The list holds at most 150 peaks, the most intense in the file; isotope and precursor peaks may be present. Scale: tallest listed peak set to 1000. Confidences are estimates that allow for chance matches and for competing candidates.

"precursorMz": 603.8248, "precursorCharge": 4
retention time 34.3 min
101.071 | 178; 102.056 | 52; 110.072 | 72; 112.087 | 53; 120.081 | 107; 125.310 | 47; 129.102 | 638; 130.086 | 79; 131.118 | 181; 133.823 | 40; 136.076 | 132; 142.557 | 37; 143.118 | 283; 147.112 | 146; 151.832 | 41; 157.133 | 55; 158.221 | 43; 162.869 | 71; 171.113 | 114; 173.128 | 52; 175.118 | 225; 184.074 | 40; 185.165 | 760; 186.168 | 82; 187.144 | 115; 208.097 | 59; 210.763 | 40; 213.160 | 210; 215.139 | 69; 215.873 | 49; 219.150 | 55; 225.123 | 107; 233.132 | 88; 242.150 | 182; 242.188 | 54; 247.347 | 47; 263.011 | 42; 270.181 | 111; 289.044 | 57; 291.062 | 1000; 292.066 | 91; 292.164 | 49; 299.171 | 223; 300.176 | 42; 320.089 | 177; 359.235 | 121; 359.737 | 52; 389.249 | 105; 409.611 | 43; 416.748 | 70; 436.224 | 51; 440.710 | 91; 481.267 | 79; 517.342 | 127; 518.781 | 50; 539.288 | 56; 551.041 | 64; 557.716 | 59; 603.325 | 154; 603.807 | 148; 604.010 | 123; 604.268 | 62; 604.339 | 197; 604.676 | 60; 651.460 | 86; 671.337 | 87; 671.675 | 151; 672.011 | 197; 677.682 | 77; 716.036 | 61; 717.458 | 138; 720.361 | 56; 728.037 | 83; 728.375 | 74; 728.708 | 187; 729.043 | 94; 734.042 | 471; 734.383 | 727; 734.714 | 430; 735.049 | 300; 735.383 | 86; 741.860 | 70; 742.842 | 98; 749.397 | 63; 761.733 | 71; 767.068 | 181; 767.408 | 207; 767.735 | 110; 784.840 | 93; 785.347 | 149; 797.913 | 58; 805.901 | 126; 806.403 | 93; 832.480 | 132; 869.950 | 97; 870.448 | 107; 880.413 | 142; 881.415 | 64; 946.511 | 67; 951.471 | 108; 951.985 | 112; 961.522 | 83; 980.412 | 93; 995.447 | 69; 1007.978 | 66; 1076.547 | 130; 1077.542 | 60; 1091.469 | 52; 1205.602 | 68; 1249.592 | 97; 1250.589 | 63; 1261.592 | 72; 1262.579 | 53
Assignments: 175.118: y1; 389.249: y3; 517.342: y4; 717.458: y6; 359.235: y6(2+); 832.480: y7; 416.748: y7(2+); 961.522: y8; 481.267: y8(2+); 1076.547: y9; 1205.602: y10; 741.860: y12(2+); 805.901: y13(2+); 869.950: y14(2+); 951.471: y15(2+); 734.042: y18(3+); 767.068: y19(3+); 213.160: b2; 270.181: b3; 185.165: a2; 242.188: a3; 299.171: internal-GLQ; 101.071: imm(Q); 102.056: imm(E); 112.087: imm(R-NH3); 136.076: imm(Y); 186.168: a2 M+1; 300.176: internal-GLQ M+1; 359.737: y6(2+) M+1; 734.383: y18(3+) M+1; 734.714: y18(3+) M+2; 735.049: y18(3+) M+3; 767.408: y19(3+) M+1; 767.735: y19(3+) M+2; 806.403: y13(2+) M+1; 870.448: y14(2+) M+1; 1077.542: y9 M+1
Leading candidate: IVGLQYKKNYEDEDSLKTLR
Assignment confidence: very strong
Mods: none | Chemical formula: C107H174N28O35 | Share of listed intensity explained: 44% | Bonds covered: 15 of 19 | Protein: DNA topoisomerase 2-alpha (TOP2A, P11388) | Organism: Homo sapiens | Neutral mass: 2411.270 Da | Residues the ladder does not order: L4-Q5, N9-Y10, S15-L16, T18-L19

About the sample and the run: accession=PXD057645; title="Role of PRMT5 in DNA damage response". Sample species: Homo sapiens. Recorded for this sample: treatment: untreated. enzyme=trypsin. The instrument in this experiment was Orbitrap Exploris 240; ions were fragmented by HCD.